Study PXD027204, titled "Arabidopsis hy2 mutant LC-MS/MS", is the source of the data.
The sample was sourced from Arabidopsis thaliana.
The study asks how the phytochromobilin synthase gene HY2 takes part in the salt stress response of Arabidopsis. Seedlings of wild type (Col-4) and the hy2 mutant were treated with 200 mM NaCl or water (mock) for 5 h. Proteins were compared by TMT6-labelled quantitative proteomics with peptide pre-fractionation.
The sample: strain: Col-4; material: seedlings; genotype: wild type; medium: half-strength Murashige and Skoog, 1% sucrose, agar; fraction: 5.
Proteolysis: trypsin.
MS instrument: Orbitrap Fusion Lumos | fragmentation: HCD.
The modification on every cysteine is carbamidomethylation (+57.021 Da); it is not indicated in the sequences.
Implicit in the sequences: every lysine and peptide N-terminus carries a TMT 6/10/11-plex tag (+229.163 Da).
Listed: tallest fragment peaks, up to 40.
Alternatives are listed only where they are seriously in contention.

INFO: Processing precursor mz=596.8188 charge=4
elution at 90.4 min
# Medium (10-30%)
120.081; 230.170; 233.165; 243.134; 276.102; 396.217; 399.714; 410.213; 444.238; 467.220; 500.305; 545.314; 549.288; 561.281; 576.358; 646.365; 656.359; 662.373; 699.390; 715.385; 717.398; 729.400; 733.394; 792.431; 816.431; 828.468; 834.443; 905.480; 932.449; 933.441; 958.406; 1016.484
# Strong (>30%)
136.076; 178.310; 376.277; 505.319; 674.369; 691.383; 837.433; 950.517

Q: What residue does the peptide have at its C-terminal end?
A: It is lysine (K).

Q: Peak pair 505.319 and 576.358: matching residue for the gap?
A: It works out to 71.039, which fits alanine (A) (residue mass 71.037).

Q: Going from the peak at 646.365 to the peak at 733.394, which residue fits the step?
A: With a residue mass of 87.032, serine (S) matches the gap of 87.029.

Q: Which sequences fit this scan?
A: ESVTSTAESVTASLTDAEK
ID confidence: 0.99

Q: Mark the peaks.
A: 230.17 is cleaved tag | 376.28 is y1+ | 505.32 is y2+ | 545.31 is b3+ | 576.36 is y3+ | 646.37 is b4+ | 691.38 is y4+ | 715.39 is b5-H2O+ | 733.39 is b5+ | 792.43 is y5+ | 816.43 is b6-H2O+ | 834.44 is b6+ | 905.48 is b7+

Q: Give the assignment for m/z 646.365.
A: Ion b4+ is the peak at m/z 646.365: the first 4 residues (ESVT), charge 1+.

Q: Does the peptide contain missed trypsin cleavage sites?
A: No.